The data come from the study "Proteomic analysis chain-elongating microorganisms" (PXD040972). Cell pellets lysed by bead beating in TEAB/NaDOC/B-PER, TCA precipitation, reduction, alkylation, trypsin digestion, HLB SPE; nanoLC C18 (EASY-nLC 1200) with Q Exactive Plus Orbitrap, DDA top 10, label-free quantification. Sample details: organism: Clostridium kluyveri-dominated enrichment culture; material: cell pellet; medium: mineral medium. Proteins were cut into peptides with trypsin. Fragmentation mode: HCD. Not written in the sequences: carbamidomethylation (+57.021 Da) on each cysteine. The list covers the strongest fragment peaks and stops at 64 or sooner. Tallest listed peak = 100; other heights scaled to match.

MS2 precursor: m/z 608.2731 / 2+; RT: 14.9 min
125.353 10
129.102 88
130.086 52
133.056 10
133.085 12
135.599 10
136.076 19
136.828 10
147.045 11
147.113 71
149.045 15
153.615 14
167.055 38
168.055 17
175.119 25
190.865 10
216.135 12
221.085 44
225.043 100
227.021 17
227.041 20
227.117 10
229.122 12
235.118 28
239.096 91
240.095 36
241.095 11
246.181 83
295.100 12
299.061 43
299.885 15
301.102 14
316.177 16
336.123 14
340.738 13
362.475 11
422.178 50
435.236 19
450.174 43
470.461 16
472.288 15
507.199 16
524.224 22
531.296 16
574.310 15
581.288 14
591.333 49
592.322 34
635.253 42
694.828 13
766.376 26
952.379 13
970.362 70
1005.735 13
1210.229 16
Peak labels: 147.113 is y1 +K, 246.181 is y2 +V, 581.288 is y5 +YGD, 766.376 is y7 +GQ, 450.174 is b5, 507.199 is b6 +G, 635.253 is b7 +Q, 970.362 is b10 +YGD, 129.102 is y1-H2O, 130.086 is y1-NH3, 295.100 is b4-H2O, 422.178 is a5, 136.076 is imm Y
Sequence: [-17.0265]-QSGGHGQYGDVK [90%]
Chemical formula: C51H74N16O19; Calculated monoisotopic mass: 1214.5316 Da; Intensity explained: 39%; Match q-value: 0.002; Neutral mass: 1214.532 Da